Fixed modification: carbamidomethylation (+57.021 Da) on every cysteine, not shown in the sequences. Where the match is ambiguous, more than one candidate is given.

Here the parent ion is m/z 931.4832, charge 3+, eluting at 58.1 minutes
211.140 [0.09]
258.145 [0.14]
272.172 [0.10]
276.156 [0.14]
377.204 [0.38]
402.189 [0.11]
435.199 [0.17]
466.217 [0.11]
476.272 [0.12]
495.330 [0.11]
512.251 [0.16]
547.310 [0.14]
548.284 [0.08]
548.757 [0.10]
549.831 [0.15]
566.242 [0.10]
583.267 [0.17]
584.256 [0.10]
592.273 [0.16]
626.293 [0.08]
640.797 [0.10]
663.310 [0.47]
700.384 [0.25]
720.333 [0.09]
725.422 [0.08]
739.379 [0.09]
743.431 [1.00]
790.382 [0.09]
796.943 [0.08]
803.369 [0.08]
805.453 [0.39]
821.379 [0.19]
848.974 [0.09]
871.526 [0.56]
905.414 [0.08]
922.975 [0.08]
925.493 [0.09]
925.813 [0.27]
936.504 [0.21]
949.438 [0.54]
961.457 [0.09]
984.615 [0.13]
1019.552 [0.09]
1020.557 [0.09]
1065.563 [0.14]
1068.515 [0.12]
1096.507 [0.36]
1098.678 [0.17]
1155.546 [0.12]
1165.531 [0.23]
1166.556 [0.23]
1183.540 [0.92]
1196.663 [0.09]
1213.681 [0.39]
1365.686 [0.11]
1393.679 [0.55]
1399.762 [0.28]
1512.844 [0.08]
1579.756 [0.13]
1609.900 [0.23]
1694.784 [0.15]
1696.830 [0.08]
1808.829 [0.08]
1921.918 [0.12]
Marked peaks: 743.431 -> y7 | 1183.540 -> b10 | 871.526 -> y8 | 1393.679 -> b12 | 949.438 -> b8 | 663.310 -> b5 | 1213.681 -> y11 | 805.453 -> y14^2 | 377.204 -> y3 | 1096.507 -> b9 | 1399.762 -> y12 | 925.813 -> prec-NH3^3 | 700.384 -> y12^2 | 1609.900 -> y14 | 1165.531 -> b10-H2O | 821.379 -> b7 | 583.267 -> b10-H2O^2 | 435.199 -> b3 | 512.251 -> int(PLWD) | 592.273 -> b10^2 | 549.831 -> y10^2 | 1694.784 -> b14 | 276.156 -> y2 | 547.310 -> y5 | 258.145 -> y2-H2O | 1065.563 -> y19^2 | 984.615 -> y9 | 1579.756 -> b13 | 1155.546 -> a10 | 1068.515 -> a9 | 476.272 -> y4 | 1921.918 -> b16 | 466.217 -> b8-H2O^2 | 402.189 -> b7-H2O^2 | 1365.686 -> a12 | 640.797 -> b11^2 | 548.757 -> b9^2 | 720.333 -> b6 | 1196.663 -> y11-NH3 | 848.974 -> y15^2 | 790.382 -> b13^2 | 739.379 -> int(PLWDNI) | 961.457 -> b16^2 | 211.140 -> int(PL) | 1808.829 -> b15 | 803.369 -> b7-H2O | 626.293 -> int(PLWDN) | 725.422 -> y7-H2O | 796.943 -> y14-NH3^2 | 548.284 -> b4 | 1512.844 -> y13
ID: RYDLDGTQFSPLWDNIKPVAVTEK (prob. 0.99)
Theoretical neutral mass: 2791.4181 Da; Error: +3.5 ppm; Matched intensity: 88%; Cleavages seen: 19 of 23; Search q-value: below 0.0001; Source protein: DUF2491 family protein (GPY51_15475, A0A6L9JQ69); Organism: Photorhabdus laumondii; Precursor neutral mass: 2791.428 Da; Residues the ladder does not order: R1-D3, P18-V19, E23-K24

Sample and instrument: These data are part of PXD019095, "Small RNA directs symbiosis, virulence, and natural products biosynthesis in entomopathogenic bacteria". This sample is of Photorhabdus laumondii origin. The study examines how the Hfq-dependent small RNA ArcZ controls specialized metabolite production in entomopathogenic bacteria by base-pairing with the mRNA of the repressor HexA. Label-free proteomics of bacterial cell pellets was used alongside transcriptomics to describe the regulon. The peptides result from digestion with trypsin. Tandem mass spectra were obtained on Q Exactive.